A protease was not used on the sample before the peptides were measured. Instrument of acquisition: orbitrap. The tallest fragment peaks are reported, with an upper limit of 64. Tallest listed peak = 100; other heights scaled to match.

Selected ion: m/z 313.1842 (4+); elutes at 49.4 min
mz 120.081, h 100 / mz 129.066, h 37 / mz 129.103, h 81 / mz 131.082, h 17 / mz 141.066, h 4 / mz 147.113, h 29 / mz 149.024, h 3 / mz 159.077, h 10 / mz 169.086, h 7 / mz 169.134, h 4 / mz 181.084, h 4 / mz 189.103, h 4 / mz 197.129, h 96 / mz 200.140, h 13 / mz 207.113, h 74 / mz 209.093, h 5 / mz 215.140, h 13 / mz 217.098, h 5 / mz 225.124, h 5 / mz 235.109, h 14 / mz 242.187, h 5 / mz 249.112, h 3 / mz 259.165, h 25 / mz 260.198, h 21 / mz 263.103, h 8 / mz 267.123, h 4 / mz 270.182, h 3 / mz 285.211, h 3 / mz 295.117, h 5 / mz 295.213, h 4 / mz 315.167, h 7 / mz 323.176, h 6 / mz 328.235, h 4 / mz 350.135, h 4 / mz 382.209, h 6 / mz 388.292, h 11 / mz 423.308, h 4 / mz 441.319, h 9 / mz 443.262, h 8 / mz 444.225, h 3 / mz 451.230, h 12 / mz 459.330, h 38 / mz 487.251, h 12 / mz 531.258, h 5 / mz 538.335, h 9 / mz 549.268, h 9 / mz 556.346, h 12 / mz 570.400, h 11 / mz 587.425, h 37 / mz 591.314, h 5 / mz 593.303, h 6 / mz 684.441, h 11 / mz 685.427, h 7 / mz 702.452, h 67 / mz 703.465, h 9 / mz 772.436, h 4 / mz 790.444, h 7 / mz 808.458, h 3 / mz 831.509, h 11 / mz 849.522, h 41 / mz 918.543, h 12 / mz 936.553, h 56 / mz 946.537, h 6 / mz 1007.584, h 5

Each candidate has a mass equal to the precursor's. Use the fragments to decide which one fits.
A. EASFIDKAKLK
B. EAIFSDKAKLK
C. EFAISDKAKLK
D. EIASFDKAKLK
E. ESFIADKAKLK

D, peptide EIASFDKAKLK. The number of matched b and y ions is 6 for A, 7 for B, 6 for C, 9 for D and 6 for E.

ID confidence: 99%
Assigned peaks:
m/z 120.081: F immonium
m/z 129.103: y1-H2O
m/z 207.113: int(SF-CO)
m/z 702.452: y6
m/z 936.553: y8
m/z 849.522: y7
m/z 459.330: y4
m/z 587.425: y5
m/z 147.113: y1
m/z 260.198: y2
m/z 131.082: int(AS-CO)
m/z 235.109: int(SF)
m/z 215.140: a2
m/z 200.140: int(KA)
m/z 487.251: b9-NH3^2
m/z 918.543: y8-H2O
m/z 684.441: y6-H2O
m/z 831.509: y7-H2O
m/z 570.400: y5-NH3
m/z 388.292: y3
m/z 159.077: int(AS)
m/z 441.319: y4-H2O
m/z 443.262: int(DKAK)
m/z 263.103: int(FD)
m/z 685.427: y6-NH3
m/z 315.167: int(DKA)
m/z 242.187: y2-H2O
m/z 217.098: int(SF-H2O)
m/z 1007.584: y9
m/z 225.124: b2-H2O
m/z 328.235: int(KAK)
m/z 350.135: int(SFD)
m/z 141.066: int(AS-H2O)